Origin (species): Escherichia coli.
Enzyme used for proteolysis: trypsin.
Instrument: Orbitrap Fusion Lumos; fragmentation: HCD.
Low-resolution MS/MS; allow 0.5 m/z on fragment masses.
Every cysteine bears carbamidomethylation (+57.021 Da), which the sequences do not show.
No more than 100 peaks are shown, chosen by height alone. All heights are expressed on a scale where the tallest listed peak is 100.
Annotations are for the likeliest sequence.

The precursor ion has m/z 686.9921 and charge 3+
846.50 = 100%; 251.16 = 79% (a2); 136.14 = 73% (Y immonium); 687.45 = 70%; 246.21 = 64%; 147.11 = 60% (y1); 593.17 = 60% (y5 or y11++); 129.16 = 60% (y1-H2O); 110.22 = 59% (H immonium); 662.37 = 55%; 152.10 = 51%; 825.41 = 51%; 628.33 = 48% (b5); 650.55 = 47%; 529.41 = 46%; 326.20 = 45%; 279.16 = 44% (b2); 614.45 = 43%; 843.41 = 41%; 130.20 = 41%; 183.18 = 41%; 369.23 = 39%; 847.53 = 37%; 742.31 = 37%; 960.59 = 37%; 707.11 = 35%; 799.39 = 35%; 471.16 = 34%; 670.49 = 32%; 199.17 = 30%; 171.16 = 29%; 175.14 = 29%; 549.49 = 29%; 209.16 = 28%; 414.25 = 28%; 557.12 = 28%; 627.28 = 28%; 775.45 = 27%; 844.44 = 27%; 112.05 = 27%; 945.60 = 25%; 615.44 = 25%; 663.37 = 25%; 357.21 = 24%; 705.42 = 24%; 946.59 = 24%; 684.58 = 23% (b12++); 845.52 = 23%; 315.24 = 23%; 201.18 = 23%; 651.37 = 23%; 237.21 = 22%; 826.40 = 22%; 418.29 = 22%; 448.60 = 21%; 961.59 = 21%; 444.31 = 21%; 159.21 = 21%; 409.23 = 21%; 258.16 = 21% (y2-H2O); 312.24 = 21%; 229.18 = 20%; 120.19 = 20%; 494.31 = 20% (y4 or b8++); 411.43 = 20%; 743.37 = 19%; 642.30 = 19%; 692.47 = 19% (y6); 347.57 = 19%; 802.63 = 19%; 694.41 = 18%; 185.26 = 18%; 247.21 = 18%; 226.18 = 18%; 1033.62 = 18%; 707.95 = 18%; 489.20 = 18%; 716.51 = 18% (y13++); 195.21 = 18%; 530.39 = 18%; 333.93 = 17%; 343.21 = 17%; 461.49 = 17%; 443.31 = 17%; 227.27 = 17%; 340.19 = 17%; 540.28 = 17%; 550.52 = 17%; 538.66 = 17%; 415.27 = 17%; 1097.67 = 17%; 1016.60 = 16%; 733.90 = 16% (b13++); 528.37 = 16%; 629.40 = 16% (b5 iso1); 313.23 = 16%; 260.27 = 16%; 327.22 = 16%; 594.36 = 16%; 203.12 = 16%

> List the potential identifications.
#1 DYIHVMDLADGHVVAM(+15.99)EK | 0.99

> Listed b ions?
b2, b5, b12 and b13.

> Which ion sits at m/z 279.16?
The ion at m/z 279.16 is b2, corresponding to the first 2 residues (DY), charge 1+.

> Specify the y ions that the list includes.
y1, y6 and y13.

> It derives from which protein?
UDP-glucose 4-epimerase (galE, P09147), residues 232 to 249.